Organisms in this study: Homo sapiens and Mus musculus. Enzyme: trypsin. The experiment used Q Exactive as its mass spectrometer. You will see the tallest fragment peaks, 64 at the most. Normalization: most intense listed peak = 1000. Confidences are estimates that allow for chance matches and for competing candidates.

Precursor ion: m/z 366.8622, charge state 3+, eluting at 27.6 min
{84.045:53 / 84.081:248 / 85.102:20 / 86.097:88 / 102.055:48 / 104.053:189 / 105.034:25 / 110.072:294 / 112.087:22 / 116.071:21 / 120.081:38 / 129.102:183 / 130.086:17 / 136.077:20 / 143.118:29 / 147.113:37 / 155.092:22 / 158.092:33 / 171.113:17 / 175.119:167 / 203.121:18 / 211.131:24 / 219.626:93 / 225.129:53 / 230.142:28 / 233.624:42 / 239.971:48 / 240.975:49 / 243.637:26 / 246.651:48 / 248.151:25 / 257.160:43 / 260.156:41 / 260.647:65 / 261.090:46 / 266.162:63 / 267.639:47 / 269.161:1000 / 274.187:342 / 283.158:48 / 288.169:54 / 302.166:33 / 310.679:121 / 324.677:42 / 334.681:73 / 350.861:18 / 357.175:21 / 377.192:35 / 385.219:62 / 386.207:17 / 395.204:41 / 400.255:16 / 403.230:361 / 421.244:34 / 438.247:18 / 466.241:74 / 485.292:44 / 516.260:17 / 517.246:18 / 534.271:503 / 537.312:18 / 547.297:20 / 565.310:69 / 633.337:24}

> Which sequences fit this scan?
{"HKEAVMEVR": "99%"}

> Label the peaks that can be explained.
84.045 immonium E-H2O; 84.081 immonium K-NH3; 102.055 immonium E; 104.053 immonium M; 110.072 immonium H; 112.087 immonium R-NH3; 143.118 internal AV-CO; 158.092 y1-NH3; 171.113 internal AV; 175.119 y1; 233.624 b4(2+); 248.151 b2-H2O; 257.160 y2-NH3; 261.090 internal ME; 266.162 b2; 267.639 y4(2+); 274.187 y2; 283.158 b5(2+); 377.192 b3-H2O; 385.219 y3-H2O; 386.207 y3-NH3; 395.204 b3; 403.230 y3; 438.247 a4; 466.241 b4; 516.260 y4-H2O; 517.246 y4-NH3; 534.271 y4; 537.312 a5; 547.297 b5-H2O; 565.310 b5; 633.337 y5